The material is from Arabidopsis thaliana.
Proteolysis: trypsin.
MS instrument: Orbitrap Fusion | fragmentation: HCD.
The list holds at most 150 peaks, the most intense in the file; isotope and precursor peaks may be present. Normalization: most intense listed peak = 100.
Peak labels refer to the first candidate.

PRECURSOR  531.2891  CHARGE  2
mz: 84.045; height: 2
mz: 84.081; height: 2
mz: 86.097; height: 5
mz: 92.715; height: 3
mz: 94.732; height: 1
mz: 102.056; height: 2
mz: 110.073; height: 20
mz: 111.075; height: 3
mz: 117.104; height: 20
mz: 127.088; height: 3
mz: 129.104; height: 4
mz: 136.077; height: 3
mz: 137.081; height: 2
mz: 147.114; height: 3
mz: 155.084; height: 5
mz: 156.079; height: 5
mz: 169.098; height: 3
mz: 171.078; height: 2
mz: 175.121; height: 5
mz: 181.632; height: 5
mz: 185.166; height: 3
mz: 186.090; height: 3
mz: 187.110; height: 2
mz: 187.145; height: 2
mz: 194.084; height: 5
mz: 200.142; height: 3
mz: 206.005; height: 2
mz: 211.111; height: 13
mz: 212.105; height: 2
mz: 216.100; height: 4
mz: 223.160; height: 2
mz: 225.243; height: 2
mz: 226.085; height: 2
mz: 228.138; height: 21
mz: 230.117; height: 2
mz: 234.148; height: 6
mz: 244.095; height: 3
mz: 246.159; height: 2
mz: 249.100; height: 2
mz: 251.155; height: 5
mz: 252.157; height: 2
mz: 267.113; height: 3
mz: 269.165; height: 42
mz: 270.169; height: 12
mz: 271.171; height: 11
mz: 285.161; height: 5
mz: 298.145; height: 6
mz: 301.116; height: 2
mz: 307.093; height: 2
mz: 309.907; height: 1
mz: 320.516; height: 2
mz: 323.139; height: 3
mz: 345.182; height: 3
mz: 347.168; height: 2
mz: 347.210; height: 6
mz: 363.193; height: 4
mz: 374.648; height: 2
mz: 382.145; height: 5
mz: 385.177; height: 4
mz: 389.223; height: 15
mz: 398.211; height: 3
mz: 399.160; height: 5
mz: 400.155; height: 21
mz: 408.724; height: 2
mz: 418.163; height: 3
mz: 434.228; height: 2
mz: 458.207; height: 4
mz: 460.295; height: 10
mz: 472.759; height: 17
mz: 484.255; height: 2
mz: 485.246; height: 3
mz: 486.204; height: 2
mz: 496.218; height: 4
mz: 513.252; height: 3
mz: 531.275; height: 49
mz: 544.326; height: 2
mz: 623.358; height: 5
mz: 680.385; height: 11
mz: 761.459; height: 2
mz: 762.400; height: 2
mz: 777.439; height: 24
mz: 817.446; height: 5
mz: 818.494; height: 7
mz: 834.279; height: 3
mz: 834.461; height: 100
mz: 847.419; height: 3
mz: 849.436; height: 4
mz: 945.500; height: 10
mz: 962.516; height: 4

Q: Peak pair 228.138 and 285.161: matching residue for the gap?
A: With a residue mass of 57.021, glycine (G) matches the gap of 57.023.

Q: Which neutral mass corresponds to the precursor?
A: Neutral mass = 2 × (m/z − 1.00728) = 1060.564 Da.

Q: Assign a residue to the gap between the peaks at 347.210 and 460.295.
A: Observed difference: 113.085. Matching residue: leucine or isoleucine (L/I). Residue mass: 113.084.

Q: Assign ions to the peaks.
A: 175.12 = y1; 246.16 = y2; 347.21 = y3; 460.30 = y4; 623.36 = y5; 680.39 = y6; 777.44 = y7; 389.22 = y7^2; 834.46 = y8; 962.52 = y9; 228.14 = b2; 285.16 = b3; 408.72 = y8-H2O^2; 945.50 = y9-NH3; 472.76 = y9-H2O^2; 211.11 = b2-NH3; 200.14 = a2; 127.09 = int. GP-CO; 155.08 = int. GP; 186.09 = int. QG; 212.11 = int. GPG; 84.05 = imm Q-NH3; 86.10 = imm L/I; 136.08 = imm Y

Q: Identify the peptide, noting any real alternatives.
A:
  VQGPGYITAR: 99%

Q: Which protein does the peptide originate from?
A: DNA-directed RNA polymerase subunit alpha (rpoA, P56762), residues 110 to 119.

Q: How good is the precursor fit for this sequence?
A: theoretical_mz=531.2905; error=-2.7 ppm.